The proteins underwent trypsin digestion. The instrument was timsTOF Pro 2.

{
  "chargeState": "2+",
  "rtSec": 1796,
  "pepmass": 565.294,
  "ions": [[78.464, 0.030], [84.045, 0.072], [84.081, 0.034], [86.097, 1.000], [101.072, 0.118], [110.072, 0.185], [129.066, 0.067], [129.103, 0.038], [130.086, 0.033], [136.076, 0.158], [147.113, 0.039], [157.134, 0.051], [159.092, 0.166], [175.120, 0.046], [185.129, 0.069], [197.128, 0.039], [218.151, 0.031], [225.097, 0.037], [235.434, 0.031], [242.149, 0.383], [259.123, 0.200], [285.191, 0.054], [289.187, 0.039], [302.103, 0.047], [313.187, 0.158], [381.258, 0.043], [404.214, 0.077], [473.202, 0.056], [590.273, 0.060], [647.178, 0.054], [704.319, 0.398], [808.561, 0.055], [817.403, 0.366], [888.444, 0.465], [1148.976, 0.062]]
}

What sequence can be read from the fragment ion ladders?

A neutral mass of 1128.573 Da follows from the precursor at m/z 565.294 with charge 2+.

The y ions, taken from the C-terminus, build up from water plus a proton (19.018):
y1 147.113: +128.095 = K
y2 218.151: +71.038 = A
y3 289.187: +71.036 = A
y4 404.214: +115.027 = D
y6 590.273: +186.059 = perhaps A + D, or E + G (order unknown)
y7 704.319: +114.046 = N
y8 817.403: +113.084 = L/I
y9 888.444: +71.041 = A
Subtracting the last y ion from MH+: 241.14 = perhaps L/I + Q (order unknown)

Beginning at a proton (1.007), read the b ions from the N-terminus:
b? 129.066: +128.059 = perhaps Q, or A + G (order unknown)
b? 242.149: +113.083 = L/I
b? 313.187: +71.038 = A

Putting the steps together: [128.059]LALN[186.059]DAAK. This is not a full sequence. L is written for L/I.

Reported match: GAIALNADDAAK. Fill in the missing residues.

128.059 = GA (calculated 128.059)
186.059 = AD (calculated 186.064)
Calculated mass 1128.578 Da; observed 1128.573 Da.

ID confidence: high
Peak annotations:
84.08 K-NH3 immonium
86.10 L/I immonium
101.07 a_2
129.07 b_2
129.10 y_1-H2O
130.09 y_1-NH3
147.11 y_1
157.13 int(AI-CO)
185.13 int(AI)
218.15 y_2
242.15 b_3
285.19 a_4
289.19 y_3
313.19 b_4
404.21 y_4
590.27 y_6
704.32 y_7
817.40 y_8
888.44 y_9